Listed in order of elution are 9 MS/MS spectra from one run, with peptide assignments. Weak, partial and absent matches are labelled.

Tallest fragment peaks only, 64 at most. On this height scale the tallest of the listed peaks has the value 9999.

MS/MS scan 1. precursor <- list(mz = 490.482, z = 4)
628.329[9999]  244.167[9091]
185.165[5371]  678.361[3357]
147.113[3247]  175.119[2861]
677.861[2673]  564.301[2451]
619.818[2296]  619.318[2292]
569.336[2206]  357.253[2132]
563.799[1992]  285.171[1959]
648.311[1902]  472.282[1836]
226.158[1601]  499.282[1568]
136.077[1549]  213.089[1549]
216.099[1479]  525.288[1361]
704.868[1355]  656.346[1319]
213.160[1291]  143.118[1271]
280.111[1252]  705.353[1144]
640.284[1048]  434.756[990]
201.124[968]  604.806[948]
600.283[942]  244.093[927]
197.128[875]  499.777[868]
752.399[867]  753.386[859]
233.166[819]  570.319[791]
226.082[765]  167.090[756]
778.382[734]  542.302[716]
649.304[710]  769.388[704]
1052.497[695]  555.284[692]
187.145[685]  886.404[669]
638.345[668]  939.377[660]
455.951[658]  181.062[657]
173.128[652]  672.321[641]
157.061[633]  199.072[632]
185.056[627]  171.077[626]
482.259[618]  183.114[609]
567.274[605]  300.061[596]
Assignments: 147.113 y1+ +K; 244.167 y2+ +P; 357.253 y3+ +L; 472.282 y4+ +D; 569.336 y5+ +P; 285.171 y5++; 886.404 y8+ +DDS; 604.806 y10++ +H[Carbamidomethyl]K; 648.311 y11++ +S; 704.868 y12++ +L; 778.382 y13++ +F; 244.093 b2+ +NE; 226.158 y2-H2O+; 638.345 y6-H2O+; 753.386 y7-H2O+; 769.388 y13-H2O++; 226.082 b2-H2O+; 216.099 a2+
Plausible peptides:
1. NEC[Carbamidomethyl]FLSH[Carbamidomethyl]KDDSPDLPK: 60%
2. NEC[Carbamidomethyl]FLSHKD[Carbamidomethyl]DSPDLPK: 5%
3. NEC[Carbamidomethyl]FLSHK[Carbamidomethyl]DDSPDLPK: 5%
4. another sequence or form: 30%
Positional isomers that this scan does not fully resolve.

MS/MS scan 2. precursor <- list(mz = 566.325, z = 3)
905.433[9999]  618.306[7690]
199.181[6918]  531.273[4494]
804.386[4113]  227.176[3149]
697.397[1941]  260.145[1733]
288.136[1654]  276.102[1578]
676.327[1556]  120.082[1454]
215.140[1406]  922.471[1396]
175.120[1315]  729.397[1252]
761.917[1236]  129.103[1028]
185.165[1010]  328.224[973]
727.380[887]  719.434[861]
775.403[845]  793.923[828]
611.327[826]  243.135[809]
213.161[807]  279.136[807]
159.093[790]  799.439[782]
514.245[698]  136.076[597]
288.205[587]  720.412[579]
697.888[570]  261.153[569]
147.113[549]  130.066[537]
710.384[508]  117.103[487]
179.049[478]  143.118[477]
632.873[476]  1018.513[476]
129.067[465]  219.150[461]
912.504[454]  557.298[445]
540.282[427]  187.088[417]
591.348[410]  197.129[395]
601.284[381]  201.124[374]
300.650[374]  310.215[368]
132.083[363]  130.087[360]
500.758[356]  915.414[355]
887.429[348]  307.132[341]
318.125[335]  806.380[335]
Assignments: -
Plausible peptides: unknown

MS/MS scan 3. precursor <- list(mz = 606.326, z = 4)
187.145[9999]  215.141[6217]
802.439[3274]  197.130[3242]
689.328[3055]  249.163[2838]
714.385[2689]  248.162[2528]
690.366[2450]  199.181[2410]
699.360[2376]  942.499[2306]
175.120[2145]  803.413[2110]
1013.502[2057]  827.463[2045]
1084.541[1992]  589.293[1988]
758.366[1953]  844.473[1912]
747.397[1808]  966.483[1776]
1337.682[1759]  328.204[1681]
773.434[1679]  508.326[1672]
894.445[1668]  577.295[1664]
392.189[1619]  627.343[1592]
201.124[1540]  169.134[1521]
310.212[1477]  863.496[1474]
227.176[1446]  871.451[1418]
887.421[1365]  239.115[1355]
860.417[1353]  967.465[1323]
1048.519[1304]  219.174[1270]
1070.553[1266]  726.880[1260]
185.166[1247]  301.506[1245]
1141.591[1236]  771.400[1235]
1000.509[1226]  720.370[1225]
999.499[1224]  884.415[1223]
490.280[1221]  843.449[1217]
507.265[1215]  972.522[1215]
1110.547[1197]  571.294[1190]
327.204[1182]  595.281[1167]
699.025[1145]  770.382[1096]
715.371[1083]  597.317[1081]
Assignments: 248.162 y2+ +TK; 490.280 y4+ +IE; 627.343 y5+ +H; 714.385 y6+ +S; 827.463 y7+ +L; 999.499 y8+ +D[Carbamidomethyl]; 1070.553 y9+ +A; 1141.591 y10+ +A; 571.294 y10++; 966.483 y18++; 699.025 y19+++ +Y; 770.382 y21+++ +TL; 215.141 b2+ +LT; 843.449 y16-H2O++; 197.130 b2-H2O+; 310.212 b3-H2O+; 187.145 a2+; 699.360 y19+++ 13C; 1000.509 y8+ 13C
Plausible peptides:
1. LTLYDIAHTPGVAAD[Carbamidomethyl]LSHIETK: 65%
2. LTLYDIAHTPGVAADLSH[Carbamidomethyl]IETK: 5%
3. another sequence or form: 30%
Positional isomers that this scan does not fully resolve.

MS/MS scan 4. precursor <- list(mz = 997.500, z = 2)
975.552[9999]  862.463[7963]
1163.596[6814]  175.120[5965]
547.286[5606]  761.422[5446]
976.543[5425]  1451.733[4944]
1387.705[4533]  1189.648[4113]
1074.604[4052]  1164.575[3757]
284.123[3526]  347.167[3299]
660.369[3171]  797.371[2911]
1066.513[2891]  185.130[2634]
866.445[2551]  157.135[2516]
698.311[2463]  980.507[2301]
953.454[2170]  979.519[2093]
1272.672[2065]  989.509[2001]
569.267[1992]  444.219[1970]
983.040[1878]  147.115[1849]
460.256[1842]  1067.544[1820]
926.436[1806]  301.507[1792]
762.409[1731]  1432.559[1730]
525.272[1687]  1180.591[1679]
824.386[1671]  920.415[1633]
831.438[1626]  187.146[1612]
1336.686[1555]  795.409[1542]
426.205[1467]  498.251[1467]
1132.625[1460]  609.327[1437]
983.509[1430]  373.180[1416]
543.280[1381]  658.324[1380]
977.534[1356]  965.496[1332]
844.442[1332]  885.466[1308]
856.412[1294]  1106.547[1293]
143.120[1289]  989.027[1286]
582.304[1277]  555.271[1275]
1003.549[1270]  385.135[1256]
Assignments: 175.120 y1+ +R; 347.167 y3+ +GD; 460.256 y4+ +L; 547.286 y5+ +S; 660.369 y6+ +L; 761.422 y7+ +T; 862.463 y8+ +T; 975.552 y9+ +L; 1074.604 y10+ +V; 1189.648 y11+ +D; 1336.686 y12+ +M[Oxidation]; 1451.733 y13+ +D; 185.130 b2+ +AL; 444.219 b5+ +GSD; 543.280 b6+ +V; 1387.705 y13-CH4SO+; 953.454 y18-NH3++; 426.205 b5-H2O+; 525.272 b6-H2O+; 157.135 a2+; 965.496 p-CH4SO++
Plausible peptides:
1. ALGSDVDM[Oxidation]DVLTTLSLGDR: 99%
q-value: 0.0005 | Source protein: Collagen alpha-2(VI) chain (COL6A2, P12110) | Residues: 975-993 | Taxon: Homo sapiens | Order taken from the database: A1-L2, G3-D5, G17-D18

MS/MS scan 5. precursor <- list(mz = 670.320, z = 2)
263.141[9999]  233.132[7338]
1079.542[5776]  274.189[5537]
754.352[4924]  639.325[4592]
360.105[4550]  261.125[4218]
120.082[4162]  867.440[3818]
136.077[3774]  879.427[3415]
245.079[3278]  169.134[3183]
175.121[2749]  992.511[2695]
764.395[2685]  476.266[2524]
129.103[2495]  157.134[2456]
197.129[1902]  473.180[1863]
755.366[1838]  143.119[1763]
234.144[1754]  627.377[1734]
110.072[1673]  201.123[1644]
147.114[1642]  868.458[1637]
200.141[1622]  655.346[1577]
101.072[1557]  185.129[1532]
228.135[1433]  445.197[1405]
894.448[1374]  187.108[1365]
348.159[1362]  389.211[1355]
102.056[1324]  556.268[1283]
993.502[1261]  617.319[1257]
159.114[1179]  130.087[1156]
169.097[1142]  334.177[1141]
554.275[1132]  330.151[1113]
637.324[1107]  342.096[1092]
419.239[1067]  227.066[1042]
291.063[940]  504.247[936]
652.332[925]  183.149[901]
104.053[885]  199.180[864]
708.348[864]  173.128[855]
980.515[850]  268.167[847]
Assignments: 175.121 y1+ +R; 419.239 y3+ +PF; 476.266 y4+ +G; 639.325 y5+ +Y; 754.352 y6+ +D; 867.440 y7+ +L; 980.515 y8+ +L; 245.079 b2+ +[Formyl]-SE; 360.105 b3+ +D; 473.180 b4+ +L; 227.066 b2-H2O+; 342.096 b3-H2O+; 445.197 a4+; 102.056 immonium E; 120.082 immonium F; 136.077 immonium Y
Plausible peptides:
1. [Formyl]-SEDLLDYGPFR: 85%
2. another sequence or form: 15%
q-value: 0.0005 | Source protein: Dolichyl-diphosphooligosaccharide--protein glycosyltransferase subunit 1 (RPN1, P04843) | Residues: 194-204 | Taxon: Homo sapiens | Order taken from the database: S1-E2, P9-F10

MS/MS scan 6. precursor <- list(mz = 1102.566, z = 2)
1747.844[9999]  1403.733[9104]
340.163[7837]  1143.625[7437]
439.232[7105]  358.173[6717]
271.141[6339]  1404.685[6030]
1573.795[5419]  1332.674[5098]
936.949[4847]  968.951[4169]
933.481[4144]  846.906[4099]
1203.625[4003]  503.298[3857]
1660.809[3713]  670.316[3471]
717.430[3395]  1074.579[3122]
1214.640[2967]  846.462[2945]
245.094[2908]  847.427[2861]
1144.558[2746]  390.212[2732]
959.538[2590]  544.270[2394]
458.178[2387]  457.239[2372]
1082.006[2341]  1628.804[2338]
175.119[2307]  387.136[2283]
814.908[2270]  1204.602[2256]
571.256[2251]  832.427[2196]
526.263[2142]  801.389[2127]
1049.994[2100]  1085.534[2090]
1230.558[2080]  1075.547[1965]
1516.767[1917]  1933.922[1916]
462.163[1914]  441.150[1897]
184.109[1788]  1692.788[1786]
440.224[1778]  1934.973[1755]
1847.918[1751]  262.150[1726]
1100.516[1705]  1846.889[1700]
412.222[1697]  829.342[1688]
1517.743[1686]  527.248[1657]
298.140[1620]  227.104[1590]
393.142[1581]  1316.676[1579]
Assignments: 175.119 y1+ +R; 262.150 y2+ +S; 390.212 y3+ +Q; 503.298 y4+ +L; 717.430 y6+ +TL; 846.462 y7+ +E; 959.538 y8+ +L; 1074.579 y9+ +D; 1203.625 y10+ +E; 1332.674 y11+ +E; 1516.767 y13+ +LA; 1573.795 y14+ +G; 1660.809 y15+ +S; 1747.844 y16+ +S; 271.141 b2+ +[Carbamidomethyl]-VN; 358.173 b3+ +S; 457.239 b4+ +V; 544.270 b5+ +S; 340.163 b3-H2O+; 439.232 b4-H2O+; 526.263 b5-H2O+; 527.248 b5-NH3+; 670.316 b7-H2O+
Plausible peptides:
1. [Carbamidomethyl]-VNSVSSGLAEEDLETLLQSR: 70%
2. another sequence or form: 30%

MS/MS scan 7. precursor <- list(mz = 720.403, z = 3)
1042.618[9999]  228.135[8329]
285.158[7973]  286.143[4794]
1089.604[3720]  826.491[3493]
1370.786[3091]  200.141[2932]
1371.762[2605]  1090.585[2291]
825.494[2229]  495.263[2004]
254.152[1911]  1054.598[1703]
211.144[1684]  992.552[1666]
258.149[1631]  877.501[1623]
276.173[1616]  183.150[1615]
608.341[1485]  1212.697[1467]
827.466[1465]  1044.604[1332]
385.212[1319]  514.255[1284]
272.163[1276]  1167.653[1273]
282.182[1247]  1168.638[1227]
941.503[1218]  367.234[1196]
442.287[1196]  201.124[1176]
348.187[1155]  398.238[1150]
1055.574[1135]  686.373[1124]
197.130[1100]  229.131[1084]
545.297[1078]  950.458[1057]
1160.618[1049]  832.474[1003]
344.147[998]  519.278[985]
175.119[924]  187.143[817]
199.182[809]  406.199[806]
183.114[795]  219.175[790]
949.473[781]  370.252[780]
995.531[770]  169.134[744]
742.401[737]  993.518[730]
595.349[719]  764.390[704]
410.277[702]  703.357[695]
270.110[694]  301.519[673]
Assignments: 348.187 y4+; 495.263 y5+ +F; 608.341 y6+ +L; 877.501 y9+ +GVL; 992.552 y10+ +D; 1089.604 y11+ +P; 545.297 y11++; 1160.618 y12+ +A; 1370.786 y14+ +PL; 286.143 b2+ +[Carbamidomethyl]-LD; 385.212 b3+ +V; 514.255 b4+ +E; 1167.653 b10+; 941.503 b17-NH3++; 258.149 a2+; 270.110 internal PDG; 282.182 internal PLA; 344.147 internal DVE; 410.277 internal KPLA; 595.349 internal PDGVLL
Plausible peptides:
1. [Carbamidomethyl]-LDVEFKPLAPDGVLLFSGGK: 75%
2. another sequence or form: 25%

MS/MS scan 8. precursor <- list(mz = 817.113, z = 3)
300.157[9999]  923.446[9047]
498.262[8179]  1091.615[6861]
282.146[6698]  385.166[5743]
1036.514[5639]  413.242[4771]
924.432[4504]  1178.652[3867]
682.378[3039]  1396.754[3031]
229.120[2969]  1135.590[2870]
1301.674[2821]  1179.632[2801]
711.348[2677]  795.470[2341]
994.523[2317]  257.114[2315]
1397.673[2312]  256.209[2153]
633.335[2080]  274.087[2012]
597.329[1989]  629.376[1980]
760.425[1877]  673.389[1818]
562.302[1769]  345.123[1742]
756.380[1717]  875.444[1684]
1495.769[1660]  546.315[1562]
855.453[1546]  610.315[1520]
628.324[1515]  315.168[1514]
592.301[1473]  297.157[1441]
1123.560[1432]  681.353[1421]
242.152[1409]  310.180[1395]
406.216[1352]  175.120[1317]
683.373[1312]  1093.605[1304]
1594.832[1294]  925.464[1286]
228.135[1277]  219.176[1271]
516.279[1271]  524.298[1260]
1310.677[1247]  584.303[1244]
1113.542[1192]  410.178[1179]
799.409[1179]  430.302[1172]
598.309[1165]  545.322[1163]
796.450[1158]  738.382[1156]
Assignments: 310.180 y2+ +YK; 524.298 y4+ +TI; 682.378 y6+ +GT; 795.470 y7+ +L; 1091.615 y10+ +PAQ; 546.315 y10++; 1178.652 y11+ +S; 1495.769 y14+ +VSM; 1594.832 y15+ +V; 229.120 b2+ +[Formyl]-IS; 300.157 b3+ +A; 413.242 b4+ +L; 628.324 b6+ +QS; 756.380 b8+ +AG; 855.453 b9+ +V; 282.146 b3-H2O+; 610.315 b6-H2O+; 681.353 b7-H2O+; 738.382 b8-H2O+; 228.135 internal AGV; 297.157 internal PAQ; 315.168 internal SAGV
Plausible peptides:
1. [Formyl]-ISALQSAGVVVSMSPAQLGTTIYK: 90%
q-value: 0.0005 | Source protein: Succinate--CoA ligase [ADP/GDP-forming] subunit alpha, mitochondrial (SUCLG1, P53597) | Residues: 315-338 | Taxon: Homo sapiens | Order taken from the database: I1-S2, Q5-S6, A7-G8, V11-M13, P15-Q17, G19-T20, T21-I22, Y23-K24

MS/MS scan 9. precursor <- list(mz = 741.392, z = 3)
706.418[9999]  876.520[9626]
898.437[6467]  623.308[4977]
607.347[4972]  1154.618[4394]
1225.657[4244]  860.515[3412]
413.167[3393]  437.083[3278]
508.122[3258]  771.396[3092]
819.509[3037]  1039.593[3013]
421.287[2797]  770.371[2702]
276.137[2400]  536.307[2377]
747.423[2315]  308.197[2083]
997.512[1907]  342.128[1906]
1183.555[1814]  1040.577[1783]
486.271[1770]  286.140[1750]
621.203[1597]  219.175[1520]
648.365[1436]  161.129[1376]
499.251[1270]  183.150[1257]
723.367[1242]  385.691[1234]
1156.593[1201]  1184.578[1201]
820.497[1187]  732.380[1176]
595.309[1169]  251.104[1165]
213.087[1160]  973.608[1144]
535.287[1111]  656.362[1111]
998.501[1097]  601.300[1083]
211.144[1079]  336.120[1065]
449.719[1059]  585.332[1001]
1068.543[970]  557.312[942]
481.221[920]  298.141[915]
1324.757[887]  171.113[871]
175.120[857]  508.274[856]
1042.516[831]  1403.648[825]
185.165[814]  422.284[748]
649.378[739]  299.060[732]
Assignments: -
Plausible peptides: unknown

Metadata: The sample under study is from Homo sapiens. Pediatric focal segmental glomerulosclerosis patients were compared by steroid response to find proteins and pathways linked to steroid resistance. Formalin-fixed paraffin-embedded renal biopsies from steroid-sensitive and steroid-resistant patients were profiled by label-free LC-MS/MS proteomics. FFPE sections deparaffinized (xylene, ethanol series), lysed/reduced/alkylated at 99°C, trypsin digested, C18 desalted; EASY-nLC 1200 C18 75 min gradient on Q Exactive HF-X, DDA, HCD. Sample details: material: kidney biopsy, formalin-fixed paraffin-embedded; clinical group: focal segmental glomerulosclerosis (children). For digestion, trypsin was used. Spectra were acquired by HCD fragmentation.